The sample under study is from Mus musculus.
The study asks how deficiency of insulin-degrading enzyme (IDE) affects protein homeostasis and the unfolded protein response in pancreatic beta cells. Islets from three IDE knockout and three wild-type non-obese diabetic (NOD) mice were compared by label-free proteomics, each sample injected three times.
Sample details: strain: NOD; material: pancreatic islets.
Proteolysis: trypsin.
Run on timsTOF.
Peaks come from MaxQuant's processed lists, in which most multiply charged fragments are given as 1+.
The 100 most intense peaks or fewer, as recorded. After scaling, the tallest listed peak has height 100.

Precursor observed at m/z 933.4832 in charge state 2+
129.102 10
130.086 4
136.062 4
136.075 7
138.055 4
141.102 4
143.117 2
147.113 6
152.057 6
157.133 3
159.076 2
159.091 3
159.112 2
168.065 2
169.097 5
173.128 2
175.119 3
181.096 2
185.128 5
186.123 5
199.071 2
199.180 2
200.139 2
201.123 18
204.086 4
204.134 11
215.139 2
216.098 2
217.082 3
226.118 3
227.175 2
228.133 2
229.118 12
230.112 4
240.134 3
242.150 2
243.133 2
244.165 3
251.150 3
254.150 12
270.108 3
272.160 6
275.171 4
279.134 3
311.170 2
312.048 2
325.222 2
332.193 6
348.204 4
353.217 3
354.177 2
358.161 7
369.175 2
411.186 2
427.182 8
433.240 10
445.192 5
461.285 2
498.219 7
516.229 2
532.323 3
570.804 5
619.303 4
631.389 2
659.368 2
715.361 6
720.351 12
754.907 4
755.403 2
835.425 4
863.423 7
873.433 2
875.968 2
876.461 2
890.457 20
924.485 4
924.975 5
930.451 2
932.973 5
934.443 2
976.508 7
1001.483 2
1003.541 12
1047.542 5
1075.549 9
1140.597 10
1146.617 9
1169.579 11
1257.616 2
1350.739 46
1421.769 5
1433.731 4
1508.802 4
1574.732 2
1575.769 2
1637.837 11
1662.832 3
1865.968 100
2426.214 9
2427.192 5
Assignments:
147.113,y1 +K
204.134,y2 +G
275.171,y3 +A
332.193,y4 +G
433.240,y5 +T
619.303,y7 +GE
720.351,y8 +T
890.457,y10 +AV
1003.541,y11 +I
1140.597,y12 +H
570.804,y12^2
1350.739,y14 +PL
1421.769,y15 +A
1508.802,y16 +S
754.907,y16^2
1637.837,y17 +E
875.968,y18^2 +I
229.118,b2 +DI
358.161,b3 +E
445.192,b4 +S
516.229,b5 +A
863.423,b8 +PLH
976.508,b9 +I
1047.542,b10 +A
1146.617,b11 +V
1433.731,b14 +TGE
1662.832,b17 +TGA
129.102,y1-18
130.086,y1-17
186.123,y2-18
873.433,y10-17
427.182,b4-18
498.219,b5-18
201.123,a2
835.425,a8
924.485,parent-18^2
924.975,parent-17^2
1865.968,parent
141.102,int(AP-28)
157.133,int(IA-28)
159.076,int(SA)
169.097,int(AP)
185.128,int(IA)
199.071,int(ES-18)
215.139,int(IE-28)
217.082,int(ES)
230.112,int(TGA)
243.133,int(IE)
251.150,int(LH)
254.150,int(AVT-18)
272.160,int(AVT)
348.204,int(PLH)
461.285,int(PLHI)
532.323,int(PLHIA)
631.389,int(PLHIAV)
755.403,y16^2 iso1
Putative peptide: DIESAPLHIAVTGETGAGK - 0.99
Modified residues: none; Elemental formula: C80H132N22O29; Mass error: -0.6 ppm; Cleavages seen: 16 of 18; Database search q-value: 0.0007; Protein: T-cell-specific guanine nucleotide triphosphate-binding protein 1 (Tgtp1, Q62293); Location: 51-69; Taxon: Mus musculus; Observed mass: 1864.952 Da; Order not shown by the fragments: P6-L7, G13-E14